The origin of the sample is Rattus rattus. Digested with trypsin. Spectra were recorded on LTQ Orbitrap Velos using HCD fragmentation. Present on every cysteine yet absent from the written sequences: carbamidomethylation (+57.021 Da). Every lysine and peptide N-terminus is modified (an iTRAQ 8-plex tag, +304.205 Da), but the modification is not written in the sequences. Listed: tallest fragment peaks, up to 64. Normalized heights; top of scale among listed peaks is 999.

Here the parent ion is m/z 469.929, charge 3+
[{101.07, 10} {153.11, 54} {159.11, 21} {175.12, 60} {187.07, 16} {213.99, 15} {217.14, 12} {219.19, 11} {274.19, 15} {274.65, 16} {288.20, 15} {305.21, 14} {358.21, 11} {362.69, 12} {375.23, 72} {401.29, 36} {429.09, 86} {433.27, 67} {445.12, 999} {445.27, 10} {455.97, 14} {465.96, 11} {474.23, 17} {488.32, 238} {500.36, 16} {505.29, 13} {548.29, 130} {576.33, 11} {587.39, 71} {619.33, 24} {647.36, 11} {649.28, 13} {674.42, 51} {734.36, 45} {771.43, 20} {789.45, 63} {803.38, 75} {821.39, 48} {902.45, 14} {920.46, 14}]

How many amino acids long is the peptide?
Residue count: 10.

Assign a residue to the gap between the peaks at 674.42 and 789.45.
Spacing 115.03 -> aspartate (D), residue mass 115.03.

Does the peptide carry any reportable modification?
None.

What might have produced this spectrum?
QDADSVITVR
Assignment confidence: confident, 99%
Next best: none close

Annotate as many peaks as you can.
immonium Q 101.07
y1 175.12
internal DA 187.07
y2 274.19
intact tag 305.21
y3-NH3 358.21
y3 375.23
b1 433.27
y4 488.32
b2 548.29
y5 587.39
b3 619.33
y6 674.42
b4 734.36
y7-H2O 771.43
y7 789.45
b5-H2O 803.38
b5 821.39
b6-H2O 902.45
b6 920.46